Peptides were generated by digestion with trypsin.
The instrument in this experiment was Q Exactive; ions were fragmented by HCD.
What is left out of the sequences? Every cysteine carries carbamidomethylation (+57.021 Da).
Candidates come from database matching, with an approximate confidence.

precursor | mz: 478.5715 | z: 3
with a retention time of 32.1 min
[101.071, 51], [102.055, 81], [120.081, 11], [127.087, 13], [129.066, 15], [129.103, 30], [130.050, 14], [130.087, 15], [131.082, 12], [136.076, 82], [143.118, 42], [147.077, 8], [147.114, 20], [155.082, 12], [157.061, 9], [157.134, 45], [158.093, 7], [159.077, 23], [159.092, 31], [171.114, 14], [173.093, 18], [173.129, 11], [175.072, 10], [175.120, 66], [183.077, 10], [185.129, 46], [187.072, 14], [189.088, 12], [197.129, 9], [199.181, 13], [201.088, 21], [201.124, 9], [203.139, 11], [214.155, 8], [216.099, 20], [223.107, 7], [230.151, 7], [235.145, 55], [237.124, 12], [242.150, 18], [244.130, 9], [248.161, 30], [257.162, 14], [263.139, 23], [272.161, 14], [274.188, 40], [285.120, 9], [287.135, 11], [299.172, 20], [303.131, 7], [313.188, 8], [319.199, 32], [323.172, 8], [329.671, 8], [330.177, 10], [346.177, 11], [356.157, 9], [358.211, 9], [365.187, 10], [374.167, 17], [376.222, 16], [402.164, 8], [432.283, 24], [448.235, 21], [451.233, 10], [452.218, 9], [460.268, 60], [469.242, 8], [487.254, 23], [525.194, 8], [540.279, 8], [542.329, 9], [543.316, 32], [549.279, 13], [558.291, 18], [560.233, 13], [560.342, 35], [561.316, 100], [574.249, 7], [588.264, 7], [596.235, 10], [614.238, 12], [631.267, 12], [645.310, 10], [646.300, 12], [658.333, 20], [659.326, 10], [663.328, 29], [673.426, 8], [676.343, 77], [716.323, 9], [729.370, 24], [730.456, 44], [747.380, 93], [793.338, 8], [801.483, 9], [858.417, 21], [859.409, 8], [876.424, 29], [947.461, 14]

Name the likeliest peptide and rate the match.
LASSQAEADTWVR
ID confidence: firm, 99%

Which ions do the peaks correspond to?
175.120	y1
274.188	y2
460.268	y3
561.316	y4
676.343	y5
747.380	y6
876.424	y7
947.461	y8
185.129	b2
272.161	b3
487.254	b5
558.291	b6
158.093	y1-NH3
257.162	y2-NH3
658.333	y5-H2O
329.671	y5-H2O++
729.370	y6-H2O
365.187	y6-H2O++
858.417	y7-H2O
469.242	b5-H2O
540.279	b6-H2O
157.134	a2
285.120	internal-SSQ-H2O
287.135	internal-SQA
303.131	internal-SSQ
374.167	internal-ASSQ
101.071	immonium Q
102.055	immonium E
159.092	immonium W

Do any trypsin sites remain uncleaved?
No site was missed.

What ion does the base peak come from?
What appears at m/z 561.316 is y4, namely the last 4 residues (TWVR), charge 1+.

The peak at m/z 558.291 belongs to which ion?
The peak at m/z 558.291 is assigned to b6, which represents the first 6 residues (LASSQA), charge 1+.

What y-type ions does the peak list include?
y1, y2, y3, y4, y5, y6, y7 and y8.